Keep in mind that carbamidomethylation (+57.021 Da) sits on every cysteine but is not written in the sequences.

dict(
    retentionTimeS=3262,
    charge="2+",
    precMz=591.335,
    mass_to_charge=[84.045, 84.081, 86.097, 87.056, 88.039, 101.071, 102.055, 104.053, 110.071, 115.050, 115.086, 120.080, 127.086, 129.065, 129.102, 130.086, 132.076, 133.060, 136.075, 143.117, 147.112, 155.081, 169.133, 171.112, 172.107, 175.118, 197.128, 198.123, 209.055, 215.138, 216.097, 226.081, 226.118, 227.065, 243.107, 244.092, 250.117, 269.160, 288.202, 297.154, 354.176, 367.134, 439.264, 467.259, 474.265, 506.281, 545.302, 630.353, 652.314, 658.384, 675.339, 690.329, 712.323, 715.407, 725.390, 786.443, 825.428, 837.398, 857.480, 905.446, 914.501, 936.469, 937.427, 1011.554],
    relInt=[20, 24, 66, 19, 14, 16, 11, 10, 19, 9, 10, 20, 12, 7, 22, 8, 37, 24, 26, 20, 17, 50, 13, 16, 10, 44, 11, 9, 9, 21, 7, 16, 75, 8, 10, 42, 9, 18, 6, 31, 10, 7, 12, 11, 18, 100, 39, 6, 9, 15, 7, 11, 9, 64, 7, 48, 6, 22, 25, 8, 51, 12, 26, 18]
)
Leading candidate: VAPGAAGLAAVER
Confidence in the match: 0.99
Runners-up: none
Modified residues: none | Chemical formula: C51H88N16O16 | Intensity explained: 51% | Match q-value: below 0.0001 | Order not fixed by the main ion series: V1-A2, A10-E12
Annotation: 84.05 = imm E-H2O; 86.10 = imm L/I; 102.06 = imm E; 143.12 = a2+; 171.11 = b2+; 175.12 = y1+; 226.12 = internal APG; 297.15 = internal APGA; 354.18 = internal PGAAG; 439.26 = a6+; 467.26 = b6+; 474.27 = y4+; 506.28 = y11++; 545.30 = y5+; 658.38 = y6+; 715.41 = y7+; 786.44 = y8+; 857.48 = y9+; 914.50 = y10+; 1011.55 = y11+

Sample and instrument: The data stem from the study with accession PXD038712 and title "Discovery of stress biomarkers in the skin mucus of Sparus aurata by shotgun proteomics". Source organism: Sparus aurata. The sample: material: skin mucus; treatment: hypoxia. Proteolysis: trypsin. Spectra were acquired on Q Exactive.